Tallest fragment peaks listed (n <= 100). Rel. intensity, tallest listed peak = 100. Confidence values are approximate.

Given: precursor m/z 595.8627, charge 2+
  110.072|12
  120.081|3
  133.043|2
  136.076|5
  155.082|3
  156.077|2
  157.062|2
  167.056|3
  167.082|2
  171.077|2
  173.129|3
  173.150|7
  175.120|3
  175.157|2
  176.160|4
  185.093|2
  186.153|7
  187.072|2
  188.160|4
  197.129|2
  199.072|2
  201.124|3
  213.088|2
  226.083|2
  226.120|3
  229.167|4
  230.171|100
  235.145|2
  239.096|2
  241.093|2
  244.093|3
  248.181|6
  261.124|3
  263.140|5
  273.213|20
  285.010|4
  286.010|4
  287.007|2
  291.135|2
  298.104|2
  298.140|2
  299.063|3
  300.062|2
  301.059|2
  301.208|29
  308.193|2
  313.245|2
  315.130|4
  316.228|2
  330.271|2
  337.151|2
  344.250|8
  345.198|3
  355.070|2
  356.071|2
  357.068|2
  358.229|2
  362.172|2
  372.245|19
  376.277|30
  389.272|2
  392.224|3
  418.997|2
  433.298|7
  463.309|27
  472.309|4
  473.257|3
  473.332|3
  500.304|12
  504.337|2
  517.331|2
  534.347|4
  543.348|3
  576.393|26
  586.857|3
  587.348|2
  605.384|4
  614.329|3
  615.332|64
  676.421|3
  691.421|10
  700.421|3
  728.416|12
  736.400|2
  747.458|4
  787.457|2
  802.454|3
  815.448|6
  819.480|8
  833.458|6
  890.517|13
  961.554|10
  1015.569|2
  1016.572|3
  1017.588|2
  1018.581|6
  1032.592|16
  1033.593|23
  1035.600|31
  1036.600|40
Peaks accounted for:
376.277: y1 +K[TMT6plex]
463.309: y2 +S
576.393: y3 +I
691.421: y4 +N[Deamidated]
819.480: y5 +Q
890.517: y6 +A
301.208: b1 +[TMT6plex]-A
372.245: b2 +A
500.304: b3 +Q
615.332: b4 +N[Deamidated]
728.416: b5 +I
815.448: b6 +S
802.454: y5-NH3
273.213: a1
344.250: a2
472.309: a3
700.421: a5
787.457: a6
586.857: parent-H2O++
587.348: parent-NH3++
315.130: AQN[Deamidated] internal
230.171: intact tag
Suggested sequence: [TMT6plex]-AAQN[Deamidated]ISK[TMT6plex]
Confidence: firm, 99%
Next best: none
Modifications: a TMT 6/10/11-plex tag on the N-terminus, deamidation on N4 and a TMT 6/10/11-plex tag on K7 | Formula: C46[13C]8H93N11[15N]2O16 | Calculated mass: 1189.7072 Da | Mass error: +3.0 ppm | Share of listed intensity explained: 54% | Bonds covered: 6 of 6 | Source protein: Prohibitin-2 (Phb2, O35129) | Protein positions: 256-262 | Precursor neutral mass: 1189.711 Da | Residues the ladder does not order: none

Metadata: The biological material was derived from Mus musculus. Recorded for this sample: strain: C57BL/6J; material: pancreatic islets.